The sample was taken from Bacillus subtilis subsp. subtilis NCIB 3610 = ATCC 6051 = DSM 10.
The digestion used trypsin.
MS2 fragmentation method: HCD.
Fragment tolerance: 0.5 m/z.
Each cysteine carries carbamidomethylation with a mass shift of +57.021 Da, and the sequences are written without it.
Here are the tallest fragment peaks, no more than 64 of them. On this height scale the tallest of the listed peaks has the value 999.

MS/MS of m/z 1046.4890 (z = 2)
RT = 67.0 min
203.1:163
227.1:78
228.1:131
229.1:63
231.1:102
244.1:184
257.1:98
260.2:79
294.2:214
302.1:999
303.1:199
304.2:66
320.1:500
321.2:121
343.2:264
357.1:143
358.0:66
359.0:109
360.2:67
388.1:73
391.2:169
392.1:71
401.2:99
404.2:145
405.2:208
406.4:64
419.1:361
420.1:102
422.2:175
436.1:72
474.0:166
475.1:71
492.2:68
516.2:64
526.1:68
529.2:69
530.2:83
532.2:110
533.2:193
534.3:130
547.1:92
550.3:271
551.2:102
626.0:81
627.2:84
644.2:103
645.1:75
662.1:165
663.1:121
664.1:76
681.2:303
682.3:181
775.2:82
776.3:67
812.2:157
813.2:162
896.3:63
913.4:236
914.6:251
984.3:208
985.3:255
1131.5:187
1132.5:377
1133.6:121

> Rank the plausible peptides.
STMVQDIGEFATMMQQFK (strong, 90%)

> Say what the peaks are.
- y2, 294.2
- b3-H2O, 302.1
- b3, 320.1
- a4, 391.2
- b4-H2O, 401.2
- y3-H2O, 404.2
- y3-NH3, 405.2
- y3-NH3 iso1, 406.4
- b4, 419.1
- b4 iso1, 420.1
- y3, 422.2
- b5-H2O, 529.2
- b5-NH3, 530.2
- y4-H2O, 532.2
- y4-NH3, 533.2
- b5, 547.1
- y4, 550.3
- y4 iso1, 551.2
- b6-H2O, 644.2
- b6, 662.1
- y5, 681.2
- b7, 775.2
- y6, 812.2
- y7-NH3, 896.3
- y7, 913.4
- y8, 984.3
- y9, 1131.5